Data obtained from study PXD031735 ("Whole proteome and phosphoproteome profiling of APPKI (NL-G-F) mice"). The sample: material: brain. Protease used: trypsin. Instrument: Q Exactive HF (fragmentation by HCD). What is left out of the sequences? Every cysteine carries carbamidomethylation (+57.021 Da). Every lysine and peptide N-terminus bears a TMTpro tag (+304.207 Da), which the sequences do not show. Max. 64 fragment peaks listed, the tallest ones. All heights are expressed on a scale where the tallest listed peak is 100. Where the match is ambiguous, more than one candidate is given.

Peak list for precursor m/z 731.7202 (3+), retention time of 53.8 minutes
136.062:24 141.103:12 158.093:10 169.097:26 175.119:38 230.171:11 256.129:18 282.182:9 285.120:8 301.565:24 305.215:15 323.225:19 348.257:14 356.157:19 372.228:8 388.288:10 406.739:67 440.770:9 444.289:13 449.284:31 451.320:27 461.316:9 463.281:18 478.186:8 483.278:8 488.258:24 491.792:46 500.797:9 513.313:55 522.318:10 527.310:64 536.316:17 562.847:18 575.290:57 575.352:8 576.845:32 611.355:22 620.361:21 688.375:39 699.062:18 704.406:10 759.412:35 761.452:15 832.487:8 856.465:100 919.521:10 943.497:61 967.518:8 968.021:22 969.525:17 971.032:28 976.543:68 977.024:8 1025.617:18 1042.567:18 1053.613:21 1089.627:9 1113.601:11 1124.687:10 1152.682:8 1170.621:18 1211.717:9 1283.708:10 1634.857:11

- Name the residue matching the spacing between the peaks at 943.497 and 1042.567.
  Between the peaks lies a gap of 99.070, matching valine (V), for which the residue mass is 99.068.

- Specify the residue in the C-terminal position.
  R = arginine.

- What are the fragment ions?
  y1+ +R	175.119
y5+	488.258
y6+ +S	575.290
y7+ +L	688.375
y8+ +A	759.412
y9+ +P	856.465
y10+ +S	943.497
y11+ +V	1042.567
y12+ +A	1113.601
y13+ +G	1170.621
y14+ +L	1283.708
b1+ +R	461.316
b5++	372.228
y1-NH3+	158.093
y19-H3PO4+	1634.857
b6-H3PO4++	406.739
b7-H3PO4++	463.281
b8-H3PO4++	491.792
b9-H3PO4+	1053.613
b9-H3PO4++	527.310
b10-H3PO4+	1152.682
b10-H3PO4++	576.845
b11-H3PO4++	620.361
b13-H3PO4++	704.406
parent-H3PO4+++	699.062
int PA-CO	141.103
int PA	169.097
int SPA	256.129
int PAL	282.182
whole tag	305.215

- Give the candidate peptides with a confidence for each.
  RPAGGS[+79.9663]LGAVSPALSGGQAR [very strong, 99%]

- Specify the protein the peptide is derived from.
  Ras-related protein Rab-12 (Rab12, P35283), residues 10 to 29.